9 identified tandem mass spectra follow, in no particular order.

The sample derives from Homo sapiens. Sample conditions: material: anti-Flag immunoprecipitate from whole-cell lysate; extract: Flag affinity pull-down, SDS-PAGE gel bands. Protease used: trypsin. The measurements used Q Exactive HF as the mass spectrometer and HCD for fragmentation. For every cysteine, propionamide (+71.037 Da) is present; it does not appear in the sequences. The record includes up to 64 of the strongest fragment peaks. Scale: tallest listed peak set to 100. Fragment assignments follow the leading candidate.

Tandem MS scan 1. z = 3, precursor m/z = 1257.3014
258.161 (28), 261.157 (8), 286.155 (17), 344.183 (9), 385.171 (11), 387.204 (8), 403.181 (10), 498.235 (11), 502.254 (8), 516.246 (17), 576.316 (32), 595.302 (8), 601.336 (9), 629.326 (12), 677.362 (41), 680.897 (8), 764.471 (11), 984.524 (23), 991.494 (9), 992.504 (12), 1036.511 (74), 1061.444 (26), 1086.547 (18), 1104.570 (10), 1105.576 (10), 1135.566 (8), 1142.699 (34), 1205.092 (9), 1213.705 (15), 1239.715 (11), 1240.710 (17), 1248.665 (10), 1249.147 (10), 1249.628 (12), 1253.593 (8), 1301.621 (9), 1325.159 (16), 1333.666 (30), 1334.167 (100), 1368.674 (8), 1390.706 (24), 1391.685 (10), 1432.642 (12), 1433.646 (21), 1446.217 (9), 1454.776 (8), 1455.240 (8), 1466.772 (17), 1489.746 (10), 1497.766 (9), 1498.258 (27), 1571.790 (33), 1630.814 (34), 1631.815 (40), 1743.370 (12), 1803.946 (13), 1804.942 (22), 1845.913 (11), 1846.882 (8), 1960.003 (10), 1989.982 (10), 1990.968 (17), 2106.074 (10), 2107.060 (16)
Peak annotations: 261.157 (y2), 576.316 (y5), 677.362 (y6), 1036.511 (y9), 1333.666 (y24(2+)), 1497.766 (y27(2+)), 286.155 (b2), 387.204 (b3), 516.246 (b4), 629.326 (b5), 991.494 (b8), 1104.570 (b9), 1489.746 (b26(2+)), 1325.159 (y24-NH3(2+)), 498.235 (b4-H2O), 258.161 (a2), 601.336 (a5), 344.183 (int(TEI)), 385.171 (int(DTPA)), 1105.576 (b9+i), 1498.258 (y27(2+)+i)
Possible sequences:
1. WVTEIFSQIPNNGLPRPNFGHLTDPFDTPAFNK	0.90

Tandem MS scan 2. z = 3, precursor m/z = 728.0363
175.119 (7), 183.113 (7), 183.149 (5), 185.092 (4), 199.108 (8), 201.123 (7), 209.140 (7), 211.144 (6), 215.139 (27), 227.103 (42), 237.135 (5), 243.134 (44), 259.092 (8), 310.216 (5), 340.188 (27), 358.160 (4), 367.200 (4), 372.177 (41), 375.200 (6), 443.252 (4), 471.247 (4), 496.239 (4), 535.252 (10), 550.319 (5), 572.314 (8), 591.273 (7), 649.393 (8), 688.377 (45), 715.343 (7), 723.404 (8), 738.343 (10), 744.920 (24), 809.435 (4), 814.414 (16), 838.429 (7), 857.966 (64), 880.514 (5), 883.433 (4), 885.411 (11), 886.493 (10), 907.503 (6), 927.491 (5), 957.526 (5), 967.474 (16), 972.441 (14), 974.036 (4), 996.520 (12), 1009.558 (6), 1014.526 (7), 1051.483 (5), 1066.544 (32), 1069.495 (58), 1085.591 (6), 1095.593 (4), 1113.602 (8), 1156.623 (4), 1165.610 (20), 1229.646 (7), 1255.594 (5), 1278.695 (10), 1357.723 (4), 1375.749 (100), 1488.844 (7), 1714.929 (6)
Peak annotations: 175.119 (y1), 375.200 (y3), 591.273 (y5), 738.343 (y6), 885.411 (y7), 972.441 (y8), 1069.495 (y9), 535.252 (y9(2+)), 1255.594 (y11), 715.343 (b6), 814.414 (b7), 927.491 (b8), 1014.526 (b9), 1113.602 (b10), 1051.483 (y9-H2O), 996.520 (b9-H2O), 1095.593 (b10-H2O), 838.429 (b15-NH3(2+))
Possible sequences:
1. KPVTDCVISVPSFFTDAER	0.99

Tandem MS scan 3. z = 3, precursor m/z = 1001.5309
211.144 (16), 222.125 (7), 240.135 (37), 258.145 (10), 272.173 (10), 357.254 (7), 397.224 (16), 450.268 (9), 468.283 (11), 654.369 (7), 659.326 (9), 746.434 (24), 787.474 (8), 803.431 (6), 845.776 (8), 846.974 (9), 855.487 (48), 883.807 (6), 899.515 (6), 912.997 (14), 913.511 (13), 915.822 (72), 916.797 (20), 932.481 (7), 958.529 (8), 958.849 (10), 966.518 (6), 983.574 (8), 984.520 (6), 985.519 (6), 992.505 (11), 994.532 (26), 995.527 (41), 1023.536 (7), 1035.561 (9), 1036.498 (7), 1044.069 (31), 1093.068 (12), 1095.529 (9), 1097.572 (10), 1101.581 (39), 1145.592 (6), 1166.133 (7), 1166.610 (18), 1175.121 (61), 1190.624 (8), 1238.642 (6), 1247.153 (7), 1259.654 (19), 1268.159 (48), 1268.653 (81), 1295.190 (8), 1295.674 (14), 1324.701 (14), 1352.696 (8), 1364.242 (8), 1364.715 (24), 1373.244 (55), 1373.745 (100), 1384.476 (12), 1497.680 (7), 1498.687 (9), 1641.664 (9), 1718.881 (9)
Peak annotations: 272.173 (y2), 899.515 (y7), 450.268 (y7(2+)), 746.434 (y12(2+)), 855.487 (y14(2+)), 912.997 (y15(2+)), 994.532 (y16(2+)), 1044.069 (y17(2+)), 1101.581 (y18(2+)), 1175.121 (y19(2+)), 1268.159 (y20(2+)), 1324.701 (y21(2+)), 915.822 (y22(3+)), 258.145 (b2), 468.283 (b4), 654.369 (b5), 846.974 (y14-NH3(2+)), 985.519 (y16-H2O(2+)), 1035.561 (y17-NH3(2+)), 1093.068 (y18-NH3(2+)), 1166.610 (y19-NH3(2+)), 1259.654 (y20-NH3(2+)), 1364.715 (y22-NH3(2+)), 240.135 (b2-H2O), 995.527 (precursor-H2O(3+)), 211.144 (int(PL)), 397.224 (int(PLW)), 659.326 (int(PLWFD)), 1268.653 (y20(2+)+i)
Possible sequences:
1. EKPLWFDVYDAFPPLREPVFQRPR	0.99

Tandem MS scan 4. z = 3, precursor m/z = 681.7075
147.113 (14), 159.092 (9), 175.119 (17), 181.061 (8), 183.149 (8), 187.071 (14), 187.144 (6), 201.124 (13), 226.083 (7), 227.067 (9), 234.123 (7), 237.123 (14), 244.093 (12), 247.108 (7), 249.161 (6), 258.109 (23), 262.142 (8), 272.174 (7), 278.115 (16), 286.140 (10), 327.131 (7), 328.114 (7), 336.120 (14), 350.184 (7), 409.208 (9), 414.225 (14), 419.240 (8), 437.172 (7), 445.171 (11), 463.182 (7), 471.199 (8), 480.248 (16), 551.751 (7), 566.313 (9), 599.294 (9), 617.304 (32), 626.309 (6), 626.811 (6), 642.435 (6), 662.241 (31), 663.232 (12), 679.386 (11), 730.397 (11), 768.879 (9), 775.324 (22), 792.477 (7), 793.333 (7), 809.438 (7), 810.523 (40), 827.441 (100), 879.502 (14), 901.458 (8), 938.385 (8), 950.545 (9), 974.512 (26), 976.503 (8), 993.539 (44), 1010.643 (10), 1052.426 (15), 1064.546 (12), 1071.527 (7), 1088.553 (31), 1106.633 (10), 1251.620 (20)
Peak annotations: 175.119 (y1), 642.435 (y5), 810.523 (y7), 1010.643 (y9), 617.304 (b10(2+)), 551.751 (b9-H2O(2+))
Possible sequences:
1. QYYLQAEHSLPALIQIR	0.90

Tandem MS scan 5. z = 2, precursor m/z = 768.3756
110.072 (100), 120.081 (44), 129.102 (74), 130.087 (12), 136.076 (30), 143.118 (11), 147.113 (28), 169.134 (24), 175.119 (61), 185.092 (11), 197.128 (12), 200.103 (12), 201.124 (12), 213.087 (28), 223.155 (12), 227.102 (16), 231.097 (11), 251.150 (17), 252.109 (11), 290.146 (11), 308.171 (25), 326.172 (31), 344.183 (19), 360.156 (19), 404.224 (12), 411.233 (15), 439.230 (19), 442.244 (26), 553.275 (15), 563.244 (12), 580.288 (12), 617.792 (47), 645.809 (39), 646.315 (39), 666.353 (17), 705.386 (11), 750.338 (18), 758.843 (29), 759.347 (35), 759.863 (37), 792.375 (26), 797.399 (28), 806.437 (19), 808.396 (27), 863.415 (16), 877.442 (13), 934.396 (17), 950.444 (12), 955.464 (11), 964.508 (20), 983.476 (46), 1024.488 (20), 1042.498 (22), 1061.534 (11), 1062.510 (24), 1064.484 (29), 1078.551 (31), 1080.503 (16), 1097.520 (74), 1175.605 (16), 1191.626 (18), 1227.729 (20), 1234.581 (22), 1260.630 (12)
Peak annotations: 175.119 (y1), 666.353 (y5), 797.399 (y6), 983.476 (y7), 1097.520 (y8), 1234.581 (y9), 617.792 (y9(2+)), 439.230 (b4), 553.275 (b5), 1080.503 (y8-NH3), 411.233 (a4), 759.863 (precursor-NH3(2+)), 110.072 (imm(H)), 120.081 (imm(F))
Possible sequences:
1. STLHNWMSEFKR	0.99

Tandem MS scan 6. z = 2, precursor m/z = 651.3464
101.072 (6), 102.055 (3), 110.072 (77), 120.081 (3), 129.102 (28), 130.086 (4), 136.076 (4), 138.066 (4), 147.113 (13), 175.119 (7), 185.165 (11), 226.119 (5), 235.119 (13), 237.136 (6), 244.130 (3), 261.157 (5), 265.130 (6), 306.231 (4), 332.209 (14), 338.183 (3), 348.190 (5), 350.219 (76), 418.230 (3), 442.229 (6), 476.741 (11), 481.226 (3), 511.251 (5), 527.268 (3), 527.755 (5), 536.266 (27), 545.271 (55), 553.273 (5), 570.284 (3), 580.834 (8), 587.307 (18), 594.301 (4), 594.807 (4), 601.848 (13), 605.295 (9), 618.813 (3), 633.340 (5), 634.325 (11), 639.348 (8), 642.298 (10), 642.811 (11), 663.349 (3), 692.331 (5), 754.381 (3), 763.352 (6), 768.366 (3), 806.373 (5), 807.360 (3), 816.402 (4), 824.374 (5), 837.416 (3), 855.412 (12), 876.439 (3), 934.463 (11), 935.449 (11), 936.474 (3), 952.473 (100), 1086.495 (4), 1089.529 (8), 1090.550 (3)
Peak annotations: 147.113 (y1), 261.157 (y2), 348.190 (y3), 511.251 (y4), 639.348 (y5), 754.381 (y6), 855.412 (y7), 952.473 (y8), 476.741 (y8(2+)), 1089.529 (y9), 545.271 (y9(2+)), 594.807 (y10(2+)), 350.219 (b3), 663.349 (b6), 129.102 (y1-H2O), 130.086 (y1-NH3), 244.130 (y2-NH3), 837.416 (y7-H2O), 934.463 (y8-H2O), 935.449 (y8-NH3), 536.266 (y9-H2O(2+)), 332.209 (b3-H2O), 185.165 (a2), 235.119 (int(HP)), 237.136 (int(VH)), 442.229 (int(PTDK)), 605.295 (int(PTDKY)), 692.331 (int(PTDKYS)), 110.072 (imm(H)), 136.076 (imm(Y))
Possible sequences:
1. LVHPTDKYSNK	0.99

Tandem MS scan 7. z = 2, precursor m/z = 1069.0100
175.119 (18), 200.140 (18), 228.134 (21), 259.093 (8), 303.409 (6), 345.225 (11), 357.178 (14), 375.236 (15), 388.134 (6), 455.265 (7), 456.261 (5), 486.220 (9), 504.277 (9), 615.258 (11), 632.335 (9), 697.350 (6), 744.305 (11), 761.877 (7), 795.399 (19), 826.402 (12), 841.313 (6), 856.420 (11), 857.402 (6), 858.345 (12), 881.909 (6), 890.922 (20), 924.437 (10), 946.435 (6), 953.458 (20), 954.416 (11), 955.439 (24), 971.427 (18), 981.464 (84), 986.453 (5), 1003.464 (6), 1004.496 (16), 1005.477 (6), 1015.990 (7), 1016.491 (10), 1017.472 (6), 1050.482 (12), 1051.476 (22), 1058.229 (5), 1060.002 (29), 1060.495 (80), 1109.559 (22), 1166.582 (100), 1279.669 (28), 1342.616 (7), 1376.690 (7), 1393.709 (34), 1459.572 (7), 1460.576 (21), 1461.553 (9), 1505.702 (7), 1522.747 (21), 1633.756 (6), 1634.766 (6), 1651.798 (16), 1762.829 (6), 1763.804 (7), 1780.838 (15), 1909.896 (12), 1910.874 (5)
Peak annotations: 175.119 (y1), 375.236 (y3), 504.277 (y4), 632.335 (y5), 795.399 (y6), 924.437 (y7), 981.464 (y8), 1109.559 (y9), 1166.582 (y10), 1279.669 (y11), 1393.709 (y12), 697.350 (y12(2+)), 1522.747 (y13), 761.877 (y13(2+)), 1651.798 (y14), 826.402 (y14(2+)), 1780.838 (y15), 890.922 (y15(2+)), 1909.896 (y16), 955.439 (y16(2+)), 228.134 (b2), 357.178 (b3), 486.220 (b4), 615.258 (b5), 744.305 (b6), 858.345 (b7), 971.427 (b8), 1342.616 (b12), 1633.756 (b14), 1376.690 (y12-NH3), 1634.766 (y14-NH3), 1762.829 (y15-H2O), 1763.804 (y15-NH3), 946.435 (y16-H2O(2+)), 1003.464 (y17-NH3(2+)), 841.313 (b7-NH3), 954.416 (b8-NH3), 200.140 (a2), 1060.002 (precursor-H2O(2+)), 1060.495 (precursor-NH3(2+)), 259.093 (int(EE)), 388.134 (int(EEE))
Possible sequences:
1. NLEEEENLGKGEYQESLR	0.99

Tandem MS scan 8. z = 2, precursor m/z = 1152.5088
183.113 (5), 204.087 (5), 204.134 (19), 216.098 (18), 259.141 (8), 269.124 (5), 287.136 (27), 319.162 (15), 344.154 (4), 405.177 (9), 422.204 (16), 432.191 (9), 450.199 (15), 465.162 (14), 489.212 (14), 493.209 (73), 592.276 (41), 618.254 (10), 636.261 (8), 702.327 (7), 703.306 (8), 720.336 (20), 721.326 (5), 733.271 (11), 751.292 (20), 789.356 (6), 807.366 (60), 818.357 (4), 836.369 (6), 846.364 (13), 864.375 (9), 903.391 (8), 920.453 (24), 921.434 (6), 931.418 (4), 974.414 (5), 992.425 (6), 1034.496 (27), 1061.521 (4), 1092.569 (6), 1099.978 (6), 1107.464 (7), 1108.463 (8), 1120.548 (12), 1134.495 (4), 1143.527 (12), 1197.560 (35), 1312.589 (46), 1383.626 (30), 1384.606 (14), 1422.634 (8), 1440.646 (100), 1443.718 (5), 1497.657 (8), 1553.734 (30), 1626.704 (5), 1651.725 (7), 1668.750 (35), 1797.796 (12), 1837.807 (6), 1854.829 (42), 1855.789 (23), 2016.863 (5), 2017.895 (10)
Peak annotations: 204.134 (y2), 319.162 (y3), 493.209 (y4), 592.276 (y5), 720.336 (y6), 807.366 (y7), 920.453 (y8), 1034.496 (y9), 1197.560 (y10), 1312.589 (y11), 1383.626 (y12), 1440.646 (y13), 1553.734 (y14), 1668.750 (y15), 1797.796 (y16), 1854.829 (y17), 2017.895 (y18), 216.098 (b3), 287.136 (b4), 450.199 (b5), 636.261 (b7), 751.292 (b8), 864.375 (b9), 992.425 (b11), 1107.464 (b12), 1497.657 (b15), 702.327 (y6-H2O), 703.306 (y6-NH3), 789.356 (y7-H2O), 1422.634 (y13-H2O), 1651.725 (y15-NH3), 1837.807 (y17-NH3), 269.124 (b4-H2O), 432.191 (b5-H2O), 489.212 (b6-H2O), 618.254 (b7-H2O), 846.364 (b9-H2O), 903.391 (b10-H2O), 974.414 (b11-H2O), 259.141 (a4), 422.204 (a5), 465.162 (int(YGED)), 1108.463 (b12+i)
Possible sequences:
1. TGGAYGEDLGADYNLSQVCDGK	0.99

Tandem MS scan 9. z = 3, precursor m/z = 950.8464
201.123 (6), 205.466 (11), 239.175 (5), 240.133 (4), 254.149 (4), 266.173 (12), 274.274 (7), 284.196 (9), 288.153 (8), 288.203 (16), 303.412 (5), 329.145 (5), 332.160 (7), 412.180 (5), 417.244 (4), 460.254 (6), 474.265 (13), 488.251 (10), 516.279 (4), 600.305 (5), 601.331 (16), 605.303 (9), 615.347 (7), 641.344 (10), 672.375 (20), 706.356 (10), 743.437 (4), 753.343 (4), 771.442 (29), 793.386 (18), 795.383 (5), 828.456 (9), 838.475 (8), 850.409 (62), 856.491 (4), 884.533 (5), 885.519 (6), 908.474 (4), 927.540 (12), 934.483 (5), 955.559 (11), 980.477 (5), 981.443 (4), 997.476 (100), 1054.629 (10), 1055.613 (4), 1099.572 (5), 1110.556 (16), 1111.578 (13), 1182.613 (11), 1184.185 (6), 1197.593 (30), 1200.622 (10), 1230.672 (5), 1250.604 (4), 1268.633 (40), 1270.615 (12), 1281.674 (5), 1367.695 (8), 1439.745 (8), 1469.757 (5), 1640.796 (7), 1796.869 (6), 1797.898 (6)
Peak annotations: 288.203 (y2), 417.244 (y3), 474.265 (y4), 605.303 (y5), 706.356 (y6), 793.386 (y7), 850.409 (y8), 997.476 (y9), 1110.556 (y10), 1197.593 (y11), 1268.633 (y12), 1367.695 (y13), 1640.796 (y16), 1796.869 (y18), 284.196 (b3), 615.347 (b6), 672.375 (b7), 771.442 (b8), 884.533 (b9), 955.559 (b10), 1054.629 (b11), 1250.604 (y12-H2O), 201.123 (int(TV)), 329.145 (int(GVGD)), 332.160 (int(PYA)), 488.251 (int(PYAGV)), 601.331 (int(PYAGVL))
Possible sequences:
1. ALVPYAGVLAVGVGDTVASIFGSTMGEIR	0.99